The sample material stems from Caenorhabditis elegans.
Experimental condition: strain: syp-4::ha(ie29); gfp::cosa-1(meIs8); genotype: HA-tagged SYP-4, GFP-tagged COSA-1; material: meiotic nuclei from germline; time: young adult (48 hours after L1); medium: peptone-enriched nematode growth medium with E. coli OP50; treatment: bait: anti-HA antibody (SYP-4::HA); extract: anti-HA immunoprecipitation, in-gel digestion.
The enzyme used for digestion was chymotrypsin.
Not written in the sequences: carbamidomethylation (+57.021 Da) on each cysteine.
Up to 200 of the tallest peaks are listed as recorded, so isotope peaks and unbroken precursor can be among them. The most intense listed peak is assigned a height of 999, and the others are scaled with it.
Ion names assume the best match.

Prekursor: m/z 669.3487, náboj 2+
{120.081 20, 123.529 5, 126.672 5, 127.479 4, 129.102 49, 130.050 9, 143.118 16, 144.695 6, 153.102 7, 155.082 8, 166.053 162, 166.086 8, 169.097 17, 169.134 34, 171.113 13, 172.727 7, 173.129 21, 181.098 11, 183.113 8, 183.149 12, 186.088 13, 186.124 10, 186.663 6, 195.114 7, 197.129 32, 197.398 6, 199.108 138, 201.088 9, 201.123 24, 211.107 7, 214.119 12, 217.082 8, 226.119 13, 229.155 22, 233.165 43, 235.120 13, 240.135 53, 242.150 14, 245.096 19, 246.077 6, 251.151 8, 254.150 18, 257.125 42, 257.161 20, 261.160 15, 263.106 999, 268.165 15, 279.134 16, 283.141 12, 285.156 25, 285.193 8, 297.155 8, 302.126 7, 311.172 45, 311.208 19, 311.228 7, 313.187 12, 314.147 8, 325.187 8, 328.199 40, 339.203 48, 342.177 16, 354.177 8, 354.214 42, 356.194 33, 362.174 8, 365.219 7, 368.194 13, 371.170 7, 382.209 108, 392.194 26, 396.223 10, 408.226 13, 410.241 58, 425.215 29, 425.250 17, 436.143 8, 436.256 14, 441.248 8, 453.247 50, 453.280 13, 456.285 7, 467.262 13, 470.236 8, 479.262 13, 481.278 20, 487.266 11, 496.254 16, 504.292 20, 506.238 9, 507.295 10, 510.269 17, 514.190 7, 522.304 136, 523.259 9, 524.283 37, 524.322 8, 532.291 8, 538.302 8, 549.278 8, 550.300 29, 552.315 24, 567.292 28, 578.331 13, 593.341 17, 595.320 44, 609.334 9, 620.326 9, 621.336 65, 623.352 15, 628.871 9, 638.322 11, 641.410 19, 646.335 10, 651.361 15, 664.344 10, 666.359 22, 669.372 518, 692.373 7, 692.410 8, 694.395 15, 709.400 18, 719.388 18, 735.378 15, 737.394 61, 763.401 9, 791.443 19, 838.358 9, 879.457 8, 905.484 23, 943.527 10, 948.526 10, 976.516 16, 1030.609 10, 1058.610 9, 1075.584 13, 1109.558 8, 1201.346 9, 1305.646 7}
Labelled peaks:
a2	143.118
b2-H2O	153.102
y1	166.053
int AP	169.097
int PV-CO	169.134
b2	171.113
int GGA	186.088
int PV	197.129
y2-CH4SO	199.108
int VGG	214.119
int GAP	226.119
int APA	240.135
int AAV	242.150
y2-H2O	245.096
int PVG	254.150
a4	257.161
y2	263.106
int APV	268.165
int GGAP	283.141
b4	285.156
int GAPA	297.155
int PVGG	311.172
int GAPV	325.187
a5	328.199
int PAAV	339.203
b5	356.194
y3	362.174
int PVGGA	382.209
a6	425.250
int PAAVP	436.256
b6	453.247
int PVGGAP	479.262
a7	524.322
b7	552.315
b8	609.334
b9	666.359
a10	709.400
b10-H2O	719.388
b10	737.394
b12	905.484
a13	948.526
b13	976.516
b14	1075.584
Candidate sequences:
* AVGGAPVGGAPAAVPM[+15.9949] - 99%
Modified residues: oxidation on M16
Calculated mass: 1336.6809 Da
Matched intensity: 53%
Bonds covered: 12 of 15
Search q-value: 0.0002
Source protein: Sperm-Specific family, class Q (ssq-1, Q21294)
Position in protein: 69-84
Taxon: Caenorhabditis elegans
Precursor neutral mass: 1336.683 Da
Termini: one end was not made by the enzyme